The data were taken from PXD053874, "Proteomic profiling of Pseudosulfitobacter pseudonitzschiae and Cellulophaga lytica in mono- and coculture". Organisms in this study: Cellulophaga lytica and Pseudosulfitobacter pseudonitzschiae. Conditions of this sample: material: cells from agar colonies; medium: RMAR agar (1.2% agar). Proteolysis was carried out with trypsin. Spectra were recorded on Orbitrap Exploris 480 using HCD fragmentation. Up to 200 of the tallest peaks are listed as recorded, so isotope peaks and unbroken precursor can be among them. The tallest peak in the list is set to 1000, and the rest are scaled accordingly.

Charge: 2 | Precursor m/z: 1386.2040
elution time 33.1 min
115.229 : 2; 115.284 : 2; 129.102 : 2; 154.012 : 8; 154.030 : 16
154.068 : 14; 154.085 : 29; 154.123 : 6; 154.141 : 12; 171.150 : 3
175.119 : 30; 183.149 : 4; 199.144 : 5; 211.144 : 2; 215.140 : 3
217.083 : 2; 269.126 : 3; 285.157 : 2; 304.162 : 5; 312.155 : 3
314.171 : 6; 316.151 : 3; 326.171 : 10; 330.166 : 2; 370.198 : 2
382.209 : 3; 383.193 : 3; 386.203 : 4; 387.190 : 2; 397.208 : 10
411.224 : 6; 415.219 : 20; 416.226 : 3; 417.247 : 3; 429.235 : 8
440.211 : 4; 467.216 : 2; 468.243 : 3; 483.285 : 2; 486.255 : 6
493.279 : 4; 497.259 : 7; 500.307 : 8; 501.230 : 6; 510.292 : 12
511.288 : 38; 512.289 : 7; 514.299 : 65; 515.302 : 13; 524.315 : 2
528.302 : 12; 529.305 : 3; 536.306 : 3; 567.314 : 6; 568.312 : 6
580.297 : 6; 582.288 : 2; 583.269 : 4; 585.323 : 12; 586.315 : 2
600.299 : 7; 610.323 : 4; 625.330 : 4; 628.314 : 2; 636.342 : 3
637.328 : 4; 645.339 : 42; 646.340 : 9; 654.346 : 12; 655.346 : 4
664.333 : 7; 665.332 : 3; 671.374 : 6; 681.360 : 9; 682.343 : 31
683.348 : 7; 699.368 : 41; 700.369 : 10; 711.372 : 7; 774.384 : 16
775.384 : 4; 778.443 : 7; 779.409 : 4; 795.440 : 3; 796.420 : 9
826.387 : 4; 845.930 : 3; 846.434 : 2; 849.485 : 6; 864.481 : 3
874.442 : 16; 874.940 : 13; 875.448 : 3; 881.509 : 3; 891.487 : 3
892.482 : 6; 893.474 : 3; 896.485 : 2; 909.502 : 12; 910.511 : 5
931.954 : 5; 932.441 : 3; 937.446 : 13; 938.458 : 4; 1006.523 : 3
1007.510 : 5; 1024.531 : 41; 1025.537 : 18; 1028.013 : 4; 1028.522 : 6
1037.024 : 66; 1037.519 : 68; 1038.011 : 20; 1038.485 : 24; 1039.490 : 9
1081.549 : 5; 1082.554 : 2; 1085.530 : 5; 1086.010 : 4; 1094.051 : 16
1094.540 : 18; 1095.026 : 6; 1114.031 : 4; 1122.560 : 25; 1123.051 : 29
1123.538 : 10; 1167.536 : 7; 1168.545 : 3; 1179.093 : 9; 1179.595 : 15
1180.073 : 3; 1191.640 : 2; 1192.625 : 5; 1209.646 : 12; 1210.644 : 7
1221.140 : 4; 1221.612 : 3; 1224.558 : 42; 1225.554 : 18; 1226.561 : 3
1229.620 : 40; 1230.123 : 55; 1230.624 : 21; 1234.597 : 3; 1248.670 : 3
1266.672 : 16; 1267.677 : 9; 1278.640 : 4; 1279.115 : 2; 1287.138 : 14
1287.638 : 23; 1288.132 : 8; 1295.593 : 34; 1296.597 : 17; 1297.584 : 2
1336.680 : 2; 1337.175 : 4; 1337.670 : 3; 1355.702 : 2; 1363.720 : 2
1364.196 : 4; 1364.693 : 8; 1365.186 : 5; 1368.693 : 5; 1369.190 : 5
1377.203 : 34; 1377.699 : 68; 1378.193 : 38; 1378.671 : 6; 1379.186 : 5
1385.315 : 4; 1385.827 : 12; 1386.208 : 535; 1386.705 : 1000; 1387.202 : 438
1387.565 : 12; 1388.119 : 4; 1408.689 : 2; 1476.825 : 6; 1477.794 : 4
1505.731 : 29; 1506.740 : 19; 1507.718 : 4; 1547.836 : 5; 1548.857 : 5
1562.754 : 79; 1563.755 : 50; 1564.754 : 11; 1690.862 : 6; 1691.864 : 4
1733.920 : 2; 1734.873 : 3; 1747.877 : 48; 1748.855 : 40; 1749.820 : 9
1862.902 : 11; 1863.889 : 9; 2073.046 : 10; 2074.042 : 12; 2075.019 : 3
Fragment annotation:
ion	m/z
y1 +R	175.12
y2 +E	304.16
y3 +L	417.25
y4 +P	514.30
y5 +M	645.34
y6 +E	774.38
y7 +Y	937.45
y8 +T	1038.49
y9 +E	1167.54
y10 +G	1224.56
y11 +A	1295.59
y12 +I	1408.69
y13 +P	1505.73
y14 +G	1562.75
y15 +K	1690.86
y15++	845.93
y16 +G	1747.88
y16++	874.44
y17 +D	1862.90
y17++	931.95
y19 +PI	2073.05
y19++	1037.02
y20++ +N	1094.05
y21++ +G	1122.56
y22++ +L	1179.09
y23++ +T	1229.62
y24++ +D	1287.14
y25++ +V	1336.68
b2 +VV	199.14
b3 +D	314.17
b4 +T	415.22
b5 +L	528.30
b6 +G	585.32
b7 +N	699.37
b8 +P	796.42
b9 +I	909.50
b10 +D	1024.53
b11 +G	1081.55
b12 +K	1209.65
b13 +G	1266.67
b14 +P	1363.72
b15 +I	1476.83
b16 +A	1547.84
b18 +GE	1733.92
y5-NH3	628.31
y19-H2O++	1028.01
y20-NH3++	1085.53
y21-NH3++	1114.03
b4-H2O	397.21
b5-H2O	510.29
b6-H2O	567.31
b7-H2O	681.36
b7-NH3	682.34
b9-H2O	891.49
b9-NH3	892.48
b10-H2O	1006.52
b10-NH3	1007.51
b12-H2O	1191.64
b12-NH3	1192.63
b13-H2O	1248.67
b13-NH3++	625.33
a2	171.15
a5	500.31
a7	671.37
a9	881.51
prec-H2O++	1377.20
prec-NH3++	1377.70
prec++	1386.21
internal PI-CO	183.15
internal PI	211.14
internal TL	215.14
internal DT	217.08
internal GNP	269.13
internal LGN	285.16
internal DTL-H2O	312.16
internal VDT	316.15
internal PID	326.17
internal DTL	330.17
internal LGNP	382.21
internal PIDG	383.19
internal TLGN	386.20
internal DTLG	387.19
internal VDTL	429.24
internal NPID	440.21
internal PIAGE	468.24
internal PIDGK	511.29
internal PIDGKG	568.31
b4 isotope	416.23
internal PIDGK isotope	512.29
y4 isotope	515.30
b5 isotope	529.31
y5 isotope	646.34
b7-NH3 isotope	683.35
b7 isotope	700.37
y6 isotope	775.38
y15++ isotope	846.43
y16++ isotope	874.94
y16++ 2nd isotope	875.45
b9 isotope	910.51
y7 isotope	938.46
b10 isotope	1025.54
y19-H2O++ isotope	1028.52
y19++ isotope	1037.52
y8 isotope	1039.49
b11 isotope	1082.55
y9 isotope	1168.55
y22++ isotope	1179.60
b12 isotope	1210.64
y10 isotope	1225.55
y10 2nd isotope	1226.56
y23++ isotope	1230.12
y23++ 2nd isotope	1230.62
b13 isotope	1267.68
y24++ isotope	1287.64
y24++ 2nd isotope	1288.13
y11 isotope	1296.60
y25++ isotope	1337.18
y25++ 2nd isotope	1337.67
prec-NH3++ isotope	1378.19
prec++ isotope	1386.71
prec++ 2nd isotope	1387.20
y13 isotope	1506.74
y14 isotope	1563.76
y14 2nd isotope	1564.75
y15 isotope	1691.86
y19 isotope	2074.04
Candidate: VVDTLGNPIDGKGPIAGETYEMPLER
Estimated confidence: very high, 99%
Competing matches: -
Mods: none
Calculated monoisotopic mass: 2770.3847 Da
Backbone bonds with an ion: 25 of 25
Source protein: ATP synthase subunit alpha (atpA, F0RHV5)
Residues: 108-133
Organism: Cellulophaga lytica
Observed mass: 2770.393 Da